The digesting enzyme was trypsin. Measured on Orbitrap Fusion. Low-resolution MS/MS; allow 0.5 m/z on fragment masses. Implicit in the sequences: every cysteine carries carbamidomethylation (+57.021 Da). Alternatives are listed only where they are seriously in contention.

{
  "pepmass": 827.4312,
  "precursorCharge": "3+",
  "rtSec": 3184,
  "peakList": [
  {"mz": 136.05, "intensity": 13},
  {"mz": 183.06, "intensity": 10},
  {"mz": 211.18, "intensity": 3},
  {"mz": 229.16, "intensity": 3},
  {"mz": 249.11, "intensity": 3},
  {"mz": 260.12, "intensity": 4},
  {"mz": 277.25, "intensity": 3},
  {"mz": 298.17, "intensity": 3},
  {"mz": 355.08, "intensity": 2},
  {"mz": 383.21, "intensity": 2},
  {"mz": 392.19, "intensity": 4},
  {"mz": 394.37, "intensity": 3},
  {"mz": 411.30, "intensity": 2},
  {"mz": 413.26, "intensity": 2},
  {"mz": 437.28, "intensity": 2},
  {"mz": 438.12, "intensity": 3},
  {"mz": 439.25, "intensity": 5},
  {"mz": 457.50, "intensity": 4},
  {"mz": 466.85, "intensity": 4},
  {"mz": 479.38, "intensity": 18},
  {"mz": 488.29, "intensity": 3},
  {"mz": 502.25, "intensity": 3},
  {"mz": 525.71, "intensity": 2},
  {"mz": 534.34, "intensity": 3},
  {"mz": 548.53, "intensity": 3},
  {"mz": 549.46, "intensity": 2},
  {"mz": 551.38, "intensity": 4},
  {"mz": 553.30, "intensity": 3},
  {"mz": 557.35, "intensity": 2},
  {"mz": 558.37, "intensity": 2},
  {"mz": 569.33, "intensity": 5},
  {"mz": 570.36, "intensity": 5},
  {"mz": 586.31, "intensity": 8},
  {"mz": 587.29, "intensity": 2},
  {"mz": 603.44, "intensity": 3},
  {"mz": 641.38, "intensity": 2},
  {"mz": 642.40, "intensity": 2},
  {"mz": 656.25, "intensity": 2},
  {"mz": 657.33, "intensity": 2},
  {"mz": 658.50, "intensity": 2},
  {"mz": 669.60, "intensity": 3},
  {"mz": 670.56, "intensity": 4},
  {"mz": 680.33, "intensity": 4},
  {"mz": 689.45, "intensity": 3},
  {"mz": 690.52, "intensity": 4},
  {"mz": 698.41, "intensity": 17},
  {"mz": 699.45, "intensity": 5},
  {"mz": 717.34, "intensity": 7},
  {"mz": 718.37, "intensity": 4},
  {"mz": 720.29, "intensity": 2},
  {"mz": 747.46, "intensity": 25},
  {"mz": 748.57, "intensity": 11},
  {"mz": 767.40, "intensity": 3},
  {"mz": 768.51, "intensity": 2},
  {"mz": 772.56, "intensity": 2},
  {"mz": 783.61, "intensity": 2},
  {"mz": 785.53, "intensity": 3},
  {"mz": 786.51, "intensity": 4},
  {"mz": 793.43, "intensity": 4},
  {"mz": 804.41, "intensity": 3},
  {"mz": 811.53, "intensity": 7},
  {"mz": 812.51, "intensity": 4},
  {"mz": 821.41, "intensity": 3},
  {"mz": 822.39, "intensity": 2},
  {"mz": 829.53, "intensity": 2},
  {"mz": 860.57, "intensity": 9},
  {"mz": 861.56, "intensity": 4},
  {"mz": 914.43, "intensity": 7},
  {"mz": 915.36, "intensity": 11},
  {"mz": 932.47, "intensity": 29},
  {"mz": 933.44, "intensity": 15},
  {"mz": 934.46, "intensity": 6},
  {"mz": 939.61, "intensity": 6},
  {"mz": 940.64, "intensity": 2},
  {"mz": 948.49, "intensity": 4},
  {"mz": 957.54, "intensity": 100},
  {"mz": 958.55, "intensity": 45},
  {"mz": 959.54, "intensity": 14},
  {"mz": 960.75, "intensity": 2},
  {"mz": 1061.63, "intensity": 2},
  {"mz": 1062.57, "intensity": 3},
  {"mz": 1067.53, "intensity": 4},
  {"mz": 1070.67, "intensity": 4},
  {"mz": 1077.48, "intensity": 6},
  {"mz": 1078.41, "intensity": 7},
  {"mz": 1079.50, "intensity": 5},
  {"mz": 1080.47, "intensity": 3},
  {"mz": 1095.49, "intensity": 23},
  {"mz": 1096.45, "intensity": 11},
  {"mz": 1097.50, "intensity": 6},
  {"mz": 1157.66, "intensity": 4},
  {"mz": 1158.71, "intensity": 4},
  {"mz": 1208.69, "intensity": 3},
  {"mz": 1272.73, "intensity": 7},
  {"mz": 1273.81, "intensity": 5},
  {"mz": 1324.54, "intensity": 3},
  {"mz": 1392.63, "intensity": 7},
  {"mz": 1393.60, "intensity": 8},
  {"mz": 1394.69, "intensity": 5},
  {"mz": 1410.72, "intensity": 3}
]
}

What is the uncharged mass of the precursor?
2479.272 Da, where the mass equals 3 times (m/z − 1.00728).

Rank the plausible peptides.
- FPNGGLMSQYLDSLPIGSTLEIK - secure

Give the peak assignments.
957.54 y9 | 958.55 y9 isotope | 932.47 b9 | 747.46 y7 | 1095.49 b10 | 479.38 y9^2 | 933.44 b9 isotope | 136.05 imm. Y | 1096.45 b10 isotope | 748.57 y7 isotope | 915.36 b9-17 | 860.57 y8 | 586.31 b6 | 1393.60 b13-17 | 1392.63 b13-18 | 1272.73 y12 | 914.43 b9-18 | 717.34 b7 | 1077.48 b10-18 | 1394.69 b13-17 isotope | 569.33 b6-17 | 1273.81 y12 isotope | 1157.66 y11 | 260.12 y2 | 1158.71 y11 isotope | 690.52 y6 | 1070.67 y10 | 718.37 b7 isotope | 861.56 y8 isotope | 502.25 y4 | 1208.69 b11 | 804.41 b8 | 1410.72 b13 | 603.44 y5 | 1061.63 y20^2 | 587.29 b6 isotope

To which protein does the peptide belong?
Nitrate reductase [NADH] 2 (NIA2, P11035), residues 741 to 763; it is shared, with other genes numbering 3.

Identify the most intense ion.
The ion observed at m/z 957.54 is y9. It represents the last 9 residues (PIGSTLEIK), charge 1+.

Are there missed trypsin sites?
There are none.